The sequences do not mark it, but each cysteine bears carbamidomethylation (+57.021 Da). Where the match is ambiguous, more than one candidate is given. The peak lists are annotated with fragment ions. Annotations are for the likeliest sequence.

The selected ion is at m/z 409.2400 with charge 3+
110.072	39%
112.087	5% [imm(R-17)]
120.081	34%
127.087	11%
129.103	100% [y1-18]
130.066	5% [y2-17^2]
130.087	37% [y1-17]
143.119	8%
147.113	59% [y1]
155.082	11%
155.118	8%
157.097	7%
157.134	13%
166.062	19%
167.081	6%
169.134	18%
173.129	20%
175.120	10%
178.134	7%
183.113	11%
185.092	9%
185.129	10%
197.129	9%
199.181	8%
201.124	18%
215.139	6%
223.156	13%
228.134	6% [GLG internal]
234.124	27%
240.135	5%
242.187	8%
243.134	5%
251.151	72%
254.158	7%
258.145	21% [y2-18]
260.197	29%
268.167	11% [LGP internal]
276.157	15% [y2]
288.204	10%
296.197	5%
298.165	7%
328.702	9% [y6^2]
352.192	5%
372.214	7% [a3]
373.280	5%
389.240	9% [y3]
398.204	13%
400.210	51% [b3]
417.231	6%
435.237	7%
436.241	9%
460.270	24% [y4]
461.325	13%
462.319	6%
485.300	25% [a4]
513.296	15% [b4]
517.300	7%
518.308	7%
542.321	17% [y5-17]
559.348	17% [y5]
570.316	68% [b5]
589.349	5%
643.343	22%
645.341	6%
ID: RWGLGPVALEK, 0.99
PTMs: none
Calculated monoisotopic mass: 1224.6979 Da
Matched intensity: 46%
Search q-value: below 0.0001
From protein: H/ACA ribonucleoprotein complex subunit CBF5 (NCU01290, Q1K6T3)
Organism: Neurospora crassa
Measured neutral mass: 1224.698 Da

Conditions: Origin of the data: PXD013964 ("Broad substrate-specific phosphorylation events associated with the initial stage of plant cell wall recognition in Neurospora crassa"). Source species: Neurospora crassa. Experimental condition: strain: FGSC 2489; genotype: wild type; medium: Vogel's salts, pre-grown on 2% sucrose; treatment: cellobiose; dose: 0.5%; time: 2 minute. Cleavage enzyme: trypsin. MS/MS acquired on Q Exactive.